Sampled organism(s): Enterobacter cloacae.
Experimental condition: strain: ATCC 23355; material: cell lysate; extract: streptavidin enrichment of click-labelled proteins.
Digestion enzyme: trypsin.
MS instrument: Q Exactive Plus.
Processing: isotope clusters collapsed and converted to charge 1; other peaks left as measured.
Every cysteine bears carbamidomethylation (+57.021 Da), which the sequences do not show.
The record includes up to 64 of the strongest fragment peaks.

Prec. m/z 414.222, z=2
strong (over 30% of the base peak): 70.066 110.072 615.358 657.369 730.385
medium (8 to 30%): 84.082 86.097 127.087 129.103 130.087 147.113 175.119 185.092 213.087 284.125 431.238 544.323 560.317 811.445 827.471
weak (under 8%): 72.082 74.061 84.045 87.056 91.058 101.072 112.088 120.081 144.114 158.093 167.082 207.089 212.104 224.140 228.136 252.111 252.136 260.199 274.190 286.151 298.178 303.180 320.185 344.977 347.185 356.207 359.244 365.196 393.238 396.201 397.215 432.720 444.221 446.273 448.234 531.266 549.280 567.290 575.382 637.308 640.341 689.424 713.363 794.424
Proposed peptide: PDALQQR, 99%
PTMs: none
Chemical formula: C34H58N12O12
Calculated mass: 826.4297 Da
Stretches of unproven order: none
Labelled peaks: 70.066 (immonium P); 84.045 (immonium Q-17); 86.097 (immonium L/I); 101.072 (immonium Q); 112.088 (immonium R-17); 158.093 (y1-17); 175.119 (y1); 185.092 (a2); 213.087 (b2); 284.125 (b3); 286.151 (y2-17); 303.180 (y2); 397.215 (b4); 431.238 (y3); 544.323 (y4); 615.358 (y5); 713.363 (y6-17); 730.385 (y6)